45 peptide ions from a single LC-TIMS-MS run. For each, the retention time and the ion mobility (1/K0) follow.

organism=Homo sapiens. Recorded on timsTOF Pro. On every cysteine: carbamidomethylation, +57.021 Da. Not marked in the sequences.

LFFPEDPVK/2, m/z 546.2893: 63.9 min, 1/K0 0.870
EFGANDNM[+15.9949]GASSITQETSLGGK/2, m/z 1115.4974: 49.9 min, 1/K0 1.205
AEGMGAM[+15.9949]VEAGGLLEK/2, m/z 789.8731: 52.9 min, 1/K0 1.037
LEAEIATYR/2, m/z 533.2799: 39.9 min, 1/K0 0.883
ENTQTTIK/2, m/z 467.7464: 4.0 min, 1/K0 0.832
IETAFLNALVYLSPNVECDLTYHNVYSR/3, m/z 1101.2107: 103.1 min, 1/K0 1.130
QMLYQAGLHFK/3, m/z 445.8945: 49.3 min, 1/K0 0.789
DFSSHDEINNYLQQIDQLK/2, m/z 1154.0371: 81.1 min, 1/K0 1.260
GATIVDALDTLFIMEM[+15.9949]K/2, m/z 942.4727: 109.1 min, 1/K0 1.149
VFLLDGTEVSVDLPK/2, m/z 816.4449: 85.8 min, 1/K0 1.179
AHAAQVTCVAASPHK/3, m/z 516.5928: 17.7 min, 1/K0 0.842
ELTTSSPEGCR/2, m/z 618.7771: 22.8 min, 1/K0 0.892
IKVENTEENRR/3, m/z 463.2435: 9.4 min, 1/K0 0.775
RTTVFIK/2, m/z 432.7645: 21.2 min, 1/K0 0.822
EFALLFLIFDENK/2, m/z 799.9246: 109.7 min, 1/K0 1.058
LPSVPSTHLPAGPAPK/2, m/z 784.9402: 47.9 min, 1/K0 1.053
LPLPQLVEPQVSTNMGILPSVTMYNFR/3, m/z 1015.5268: 105.0 min, 1/K0 1.071
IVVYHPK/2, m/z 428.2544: 20.6 min, 1/K0 0.801
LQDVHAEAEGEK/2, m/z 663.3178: 19.7 min, 1/K0 0.968
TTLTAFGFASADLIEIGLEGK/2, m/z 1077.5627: 105.1 min, 1/K0 1.234
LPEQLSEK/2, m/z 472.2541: 28.9 min, 1/K0 0.810
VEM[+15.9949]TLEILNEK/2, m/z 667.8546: 53.4 min, 1/K0 0.992
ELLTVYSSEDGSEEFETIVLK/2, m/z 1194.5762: 88.8 min, 1/K0 1.297
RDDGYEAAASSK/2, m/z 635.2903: 13.5 min, 1/K0 0.927
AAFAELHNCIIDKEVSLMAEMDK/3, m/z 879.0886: 84.5 min, 1/K0 1.035
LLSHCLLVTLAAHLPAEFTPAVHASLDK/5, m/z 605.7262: 90.1 min, 1/K0 0.903
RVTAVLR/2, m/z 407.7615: 15.7 min, 1/K0 0.805
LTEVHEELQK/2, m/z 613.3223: 25.0 min, 1/K0 0.929
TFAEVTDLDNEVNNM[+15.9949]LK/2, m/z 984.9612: 69.7 min, 1/K0 1.157
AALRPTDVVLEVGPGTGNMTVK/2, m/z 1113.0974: 65.7 min, 1/K0 1.259
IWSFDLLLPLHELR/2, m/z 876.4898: 102.8 min, 1/K0 1.174
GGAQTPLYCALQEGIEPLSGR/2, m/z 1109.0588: 85.2 min, 1/K0 1.240
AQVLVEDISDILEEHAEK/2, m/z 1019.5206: 84.4 min, 1/K0 1.232
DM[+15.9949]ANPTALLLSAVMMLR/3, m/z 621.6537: 113.8 min, 1/K0 0.965
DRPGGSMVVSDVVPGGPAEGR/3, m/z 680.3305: 51.9 min, 1/K0 0.885
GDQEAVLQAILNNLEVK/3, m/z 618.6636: 103.5 min, 1/K0 0.912
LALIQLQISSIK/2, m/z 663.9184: 79.8 min, 1/K0 1.011
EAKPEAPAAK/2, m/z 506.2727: 4.7 min, 1/K0 0.856
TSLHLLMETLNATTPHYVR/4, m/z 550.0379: 71.8 min, 1/K0 0.850
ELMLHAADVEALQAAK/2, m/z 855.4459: 59.4 min, 1/K0 1.109
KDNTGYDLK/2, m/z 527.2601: 14.8 min, 1/K0 0.846
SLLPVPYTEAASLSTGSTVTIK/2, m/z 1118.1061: 83.3 min, 1/K0 1.266
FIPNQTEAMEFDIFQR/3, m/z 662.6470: 84.9 min, 1/K0 0.906
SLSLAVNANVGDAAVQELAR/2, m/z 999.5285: 77.0 min, 1/K0 1.209
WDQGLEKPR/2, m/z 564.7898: 26.1 min, 1/K0 0.925